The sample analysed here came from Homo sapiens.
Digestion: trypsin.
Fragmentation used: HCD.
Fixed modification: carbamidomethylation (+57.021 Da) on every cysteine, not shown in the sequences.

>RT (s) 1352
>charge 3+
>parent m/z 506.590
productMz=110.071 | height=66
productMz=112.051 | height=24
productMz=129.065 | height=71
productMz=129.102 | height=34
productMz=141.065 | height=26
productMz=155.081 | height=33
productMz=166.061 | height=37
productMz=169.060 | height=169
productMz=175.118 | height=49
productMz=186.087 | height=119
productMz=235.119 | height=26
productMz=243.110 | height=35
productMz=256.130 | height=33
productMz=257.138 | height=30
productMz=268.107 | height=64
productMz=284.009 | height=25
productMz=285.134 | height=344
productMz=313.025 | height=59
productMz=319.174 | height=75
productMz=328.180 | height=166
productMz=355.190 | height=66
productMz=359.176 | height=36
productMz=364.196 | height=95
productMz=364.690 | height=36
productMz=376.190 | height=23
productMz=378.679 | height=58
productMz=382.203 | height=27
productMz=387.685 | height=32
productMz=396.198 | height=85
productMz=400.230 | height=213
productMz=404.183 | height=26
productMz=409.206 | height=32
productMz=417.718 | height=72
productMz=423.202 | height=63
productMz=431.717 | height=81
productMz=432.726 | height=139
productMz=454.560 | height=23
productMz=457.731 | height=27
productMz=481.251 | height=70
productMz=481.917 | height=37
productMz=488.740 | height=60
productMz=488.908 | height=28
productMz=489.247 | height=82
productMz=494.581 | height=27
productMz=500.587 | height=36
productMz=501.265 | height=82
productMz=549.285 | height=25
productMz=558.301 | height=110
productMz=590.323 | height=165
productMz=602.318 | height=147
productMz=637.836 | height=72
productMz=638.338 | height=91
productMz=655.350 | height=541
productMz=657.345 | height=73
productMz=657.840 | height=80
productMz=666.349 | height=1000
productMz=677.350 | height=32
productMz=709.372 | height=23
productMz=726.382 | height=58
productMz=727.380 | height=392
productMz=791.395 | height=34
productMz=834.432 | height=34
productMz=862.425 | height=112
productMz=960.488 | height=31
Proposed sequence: GQGASRPHAPGTPAGR picked at isotope +1
Conf.: strong
Elemental formula: C62H101N25O20 | Monoisotopic mass: 1515.7655 Da | Cleavages seen: 9 of 15 | Measured neutral mass: 1516.748 Da (M+1 peak) | Residues whose order the peaks leave open: G1-Q2, S5-R6, P7-H8, G11-T12, P13-G15
Annotated peaks: [(175.12, "y1+ +R"), (400.23, "y4+ +PAG"), (558.30, "y6+ +GT"), (655.35, "y7+ +P"), (328.18, "y7++"), (726.38, "y8+ +A"), (960.49, "y10+ +PH"), (602.32, "y12++ +SR"), (637.84, "y13++ +A"), (666.35, "y14++ +G"), (186.09, "b2+ +GQ"), (243.11, "b3+ +G"), (791.40, "b8+"), (396.20, "b8++"), (862.43, "b9+ +A"), (431.72, "b9++"), (319.17, "y7-H2O++"), (709.37, "y8-NH3+"), (355.19, "y8-NH3++"), (657.35, "y14-H2O++"), (657.84, "y14-NH3++"), (169.06, "b2-NH3+"), (387.69, "b8-NH3++"), (423.20, "b9-NH3++"), (834.43, "a9+"), (500.59, "prec-NH3+++"), (129.07, "internal GA"), (155.08, "internal PG"), (235.12, "internal PH"), (256.13, "internal PGT"), (110.07, "Imm-H"), (638.34, "y13++ isotope"), (727.38, "y8+ isotope")]